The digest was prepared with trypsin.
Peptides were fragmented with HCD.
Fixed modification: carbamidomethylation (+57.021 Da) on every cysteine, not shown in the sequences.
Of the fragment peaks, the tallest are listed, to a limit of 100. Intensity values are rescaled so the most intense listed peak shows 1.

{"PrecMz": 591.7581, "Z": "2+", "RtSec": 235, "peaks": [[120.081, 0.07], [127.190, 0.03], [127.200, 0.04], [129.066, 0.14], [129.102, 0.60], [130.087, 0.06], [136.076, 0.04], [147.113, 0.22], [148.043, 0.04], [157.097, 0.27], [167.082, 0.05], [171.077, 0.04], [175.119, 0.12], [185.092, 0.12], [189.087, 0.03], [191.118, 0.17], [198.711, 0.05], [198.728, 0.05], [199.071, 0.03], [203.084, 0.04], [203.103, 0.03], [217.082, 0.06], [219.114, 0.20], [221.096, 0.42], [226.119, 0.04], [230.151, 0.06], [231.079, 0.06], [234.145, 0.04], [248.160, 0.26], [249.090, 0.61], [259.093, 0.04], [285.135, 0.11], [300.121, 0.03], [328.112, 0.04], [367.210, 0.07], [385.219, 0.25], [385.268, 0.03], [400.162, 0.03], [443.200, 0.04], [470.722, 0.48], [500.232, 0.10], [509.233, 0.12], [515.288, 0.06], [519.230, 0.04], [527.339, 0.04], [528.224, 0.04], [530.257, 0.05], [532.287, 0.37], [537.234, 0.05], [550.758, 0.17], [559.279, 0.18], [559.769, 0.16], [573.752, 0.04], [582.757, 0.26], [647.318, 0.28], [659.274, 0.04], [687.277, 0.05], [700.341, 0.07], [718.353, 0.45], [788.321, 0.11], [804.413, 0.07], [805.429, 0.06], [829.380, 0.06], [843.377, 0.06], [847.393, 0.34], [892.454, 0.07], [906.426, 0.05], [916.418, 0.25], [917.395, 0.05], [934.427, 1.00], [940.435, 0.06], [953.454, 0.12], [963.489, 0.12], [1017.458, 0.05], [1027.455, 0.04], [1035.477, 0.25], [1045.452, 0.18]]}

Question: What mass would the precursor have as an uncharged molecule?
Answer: Result 1181.502 Da; calc: (m/z − 1.00728) × 2.

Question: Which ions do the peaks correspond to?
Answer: {"y1 +K": 147.11, "y2 +T": 248.16, "y3 +H": 385.22, "y4 +F": 532.29, "y5 +D": 647.32, "y6 +A": 718.35, "y7 +E": 847.39, "y8 +S": 934.43, "y9 +T": 1035.48, "b2 +M[Oxidation]T": 249.09, "y1-H2O": 129.10, "y1-NH3": 130.09, "y2-H2O": 230.15, "y3-H2O": 367.21, "y6-H2O": 700.34, "y7-H2O": 829.38, "y8-H2O": 916.42, "y8-NH3": 917.40, "y9-H2O": 1017.46, "y9-H2O++": 509.23, "b2-CH4SO": 185.09, "b2-H2O": 231.08, "a2": 221.10, "precursor-H2O++": 582.76, "TS-H2O internal": 171.08, "TS internal": 189.09, "SE-H2O internal": 199.07, "SE internal": 217.08, "FH internal": 285.14, "DFH internal": 400.16, "immonium F": 120.08}

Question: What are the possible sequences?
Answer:
  M[Oxidation]TSEADFHTK (confidence 99%)

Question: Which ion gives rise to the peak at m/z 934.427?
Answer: m/z: 934.427 | Ion: y8 | Description: the last 8 residues (SEADFHTK), charge 1+

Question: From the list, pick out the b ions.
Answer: b2.